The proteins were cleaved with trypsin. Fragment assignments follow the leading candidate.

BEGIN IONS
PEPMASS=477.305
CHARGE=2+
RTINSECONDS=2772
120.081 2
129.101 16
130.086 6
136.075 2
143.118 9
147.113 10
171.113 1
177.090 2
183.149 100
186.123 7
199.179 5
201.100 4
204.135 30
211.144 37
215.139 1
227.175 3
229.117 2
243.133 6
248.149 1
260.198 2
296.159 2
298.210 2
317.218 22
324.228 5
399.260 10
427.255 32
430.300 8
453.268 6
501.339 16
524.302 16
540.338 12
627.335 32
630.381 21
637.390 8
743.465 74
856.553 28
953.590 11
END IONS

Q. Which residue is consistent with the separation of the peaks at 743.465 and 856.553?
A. A difference of 113.088 is observed; it matches leucine or isoleucine (L/I), residue mass 113.084.

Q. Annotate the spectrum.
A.
147.113 → y(1) +K
204.135 → y(2) +G
317.218 → y(3) +I
430.300 → y(4) +L
501.339 → y(5) +A
630.381 → y(6) +E
743.465 → y(7) +I
856.553 → y(8) +I
211.144 → b(2) +PI
324.228 → b(3) +I
453.268 → b(4) +E
524.302 → b(5) +A
637.390 → b(6) +L
129.101 → y(1)-H2O
130.086 → y(1)-NH3
186.123 → y(2)-H2O
183.149 → a(2)
143.118 → int(IG-CO)
171.113 → int(IG)
199.179 → int(II-CO)
215.139 → int(IE-CO)
227.175 → int(II)
243.133 → int(IE)
298.210 → int(ALI)
427.255 → int(IIEA)

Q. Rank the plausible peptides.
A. PIIEALIGK, probability 0.90

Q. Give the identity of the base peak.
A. m/z 183.149: a(2), the first 2 residues (PI), charge 1+, minus CO.